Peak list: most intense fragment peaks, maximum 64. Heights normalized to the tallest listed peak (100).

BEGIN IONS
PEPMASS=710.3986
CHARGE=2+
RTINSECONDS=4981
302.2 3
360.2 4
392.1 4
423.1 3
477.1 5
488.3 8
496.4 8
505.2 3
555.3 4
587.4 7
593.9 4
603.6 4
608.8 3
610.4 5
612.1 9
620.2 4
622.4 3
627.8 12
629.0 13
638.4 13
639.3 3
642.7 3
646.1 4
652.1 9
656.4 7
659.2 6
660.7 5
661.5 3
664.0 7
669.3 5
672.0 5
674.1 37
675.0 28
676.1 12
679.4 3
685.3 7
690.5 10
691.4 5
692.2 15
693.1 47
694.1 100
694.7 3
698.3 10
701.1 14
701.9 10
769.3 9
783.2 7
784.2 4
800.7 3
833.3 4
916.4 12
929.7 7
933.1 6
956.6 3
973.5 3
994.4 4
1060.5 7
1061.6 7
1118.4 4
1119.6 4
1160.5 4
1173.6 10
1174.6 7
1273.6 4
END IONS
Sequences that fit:
* FVLMENVVDILK [good]
Formula: C66H110N14O18S; Calculated mass: 1418.7843 Da; Precursor mass error: -1.2 ppm; Precursor neutral mass: 1418.783 Da; Residues whose order the peaks leave open: F1-V2, E5-V7, D9-I10
Peak labels:
488.3: y4
587.4: y5 +V
929.7: y8 +ENV
1060.5: y9 +M
1173.6: y10 +L
360.2: b3 +FVL
1160.5: b10
1273.6: b11 +L
669.3: y6-NH3
1174.6: y10 iso1

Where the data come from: Protein cleavage by trypsin. Fragmented using CID. The fragment scans are low resolution (about ±0.5 m/z).